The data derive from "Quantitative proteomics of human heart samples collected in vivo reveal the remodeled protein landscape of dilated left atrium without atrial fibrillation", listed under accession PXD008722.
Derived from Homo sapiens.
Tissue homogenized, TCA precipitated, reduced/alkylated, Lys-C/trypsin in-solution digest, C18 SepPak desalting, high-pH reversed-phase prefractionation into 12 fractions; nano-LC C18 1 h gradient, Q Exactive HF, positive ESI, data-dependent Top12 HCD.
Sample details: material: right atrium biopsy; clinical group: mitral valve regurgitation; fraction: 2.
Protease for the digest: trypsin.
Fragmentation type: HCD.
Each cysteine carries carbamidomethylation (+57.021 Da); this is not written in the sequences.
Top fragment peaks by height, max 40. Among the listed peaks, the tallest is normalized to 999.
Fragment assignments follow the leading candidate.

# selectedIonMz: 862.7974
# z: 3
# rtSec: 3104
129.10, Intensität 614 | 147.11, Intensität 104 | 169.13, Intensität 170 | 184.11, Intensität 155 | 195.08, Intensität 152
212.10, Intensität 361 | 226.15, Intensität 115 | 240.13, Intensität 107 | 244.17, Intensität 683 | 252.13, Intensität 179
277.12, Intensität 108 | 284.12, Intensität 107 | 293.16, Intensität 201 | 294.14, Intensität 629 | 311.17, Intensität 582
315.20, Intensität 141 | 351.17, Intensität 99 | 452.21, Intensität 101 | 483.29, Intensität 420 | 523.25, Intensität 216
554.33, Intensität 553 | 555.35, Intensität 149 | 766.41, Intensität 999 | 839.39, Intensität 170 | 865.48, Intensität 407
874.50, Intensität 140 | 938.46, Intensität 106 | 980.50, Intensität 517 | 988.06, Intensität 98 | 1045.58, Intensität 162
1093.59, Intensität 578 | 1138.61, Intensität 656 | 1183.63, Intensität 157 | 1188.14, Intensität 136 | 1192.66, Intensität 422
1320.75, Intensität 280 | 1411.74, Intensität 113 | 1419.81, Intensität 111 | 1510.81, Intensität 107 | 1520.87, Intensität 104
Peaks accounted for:
147.11: y1
244.17: y2
315.20: y3
483.29: y5
554.33: y6
766.41: y8
865.48: y9
980.50: y10
1093.59: y11
1192.66: y12
1320.75: y13
1419.81: y14
1520.87: y15
874.50: y17++
988.06: y19++
1045.58: y20++
1138.61: y22++
1188.14: y23++
212.10: b2
311.17: b3
839.39: b8
129.10: y1-H2O
226.15: y2-H2O
195.08: b2-NH3
293.16: b3-H2O
294.14: b3-NH3
351.17: b4-NH3
184.11: a2
240.13: int. APA
284.12: int. PDA
452.21: int. PDAPA
523.25: int. PDAPAA
Ranked matches:
- NPVGEDQVNLTVKVIDVPDAPAAPK, probability 0.99
Mods: none; Error: +0.1 ppm; Explained intensity: 90%; Bond coverage: 18 of 24; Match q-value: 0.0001; Measured neutral mass: 2585.370 Da; Order taken from the database: N1-P2, G4-E5, Q7-V8, N9-L10, P18-D19, P21-A22